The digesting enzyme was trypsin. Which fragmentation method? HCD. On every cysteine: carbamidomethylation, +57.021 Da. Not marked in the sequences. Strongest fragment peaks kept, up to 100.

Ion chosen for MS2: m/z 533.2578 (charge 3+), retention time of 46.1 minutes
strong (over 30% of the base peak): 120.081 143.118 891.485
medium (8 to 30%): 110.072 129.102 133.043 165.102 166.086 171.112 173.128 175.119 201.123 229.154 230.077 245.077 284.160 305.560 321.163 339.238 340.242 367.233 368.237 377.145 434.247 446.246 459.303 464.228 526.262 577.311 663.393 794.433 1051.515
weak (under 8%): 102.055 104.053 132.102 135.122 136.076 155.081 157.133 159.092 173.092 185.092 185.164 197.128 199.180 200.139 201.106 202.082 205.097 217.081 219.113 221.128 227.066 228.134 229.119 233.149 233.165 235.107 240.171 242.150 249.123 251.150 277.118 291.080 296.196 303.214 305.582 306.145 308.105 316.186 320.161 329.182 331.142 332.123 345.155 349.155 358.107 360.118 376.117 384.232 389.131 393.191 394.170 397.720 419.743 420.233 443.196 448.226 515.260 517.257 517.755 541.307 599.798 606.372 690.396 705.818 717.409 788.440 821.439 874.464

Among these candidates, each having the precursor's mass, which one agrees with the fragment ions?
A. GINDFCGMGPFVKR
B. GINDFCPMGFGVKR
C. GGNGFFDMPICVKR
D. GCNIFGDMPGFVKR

B: GINDFCPMGFGVKR.

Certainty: high
Matched peaks:
175.119,y1
303.214,y2
459.303,y4
606.372,y5
663.393,y6
794.433,y7
397.720,y7²⁺
891.485,y8
446.246,y8²⁺
1051.515,y9
526.262,y9²⁺
599.798,y10²⁺
171.112,b2
874.464,y8-NH3
705.818,y12-NH3²⁺
143.118,a2
200.139,internal IN-CO
202.082,internal ND-CO
205.097,internal GF
228.134,internal IN
230.077,internal ND
308.105,internal FC
377.145,internal NDF
389.131,internal CPM
104.053,imm(M)
120.081,imm(F)
133.043,imm(C(cam))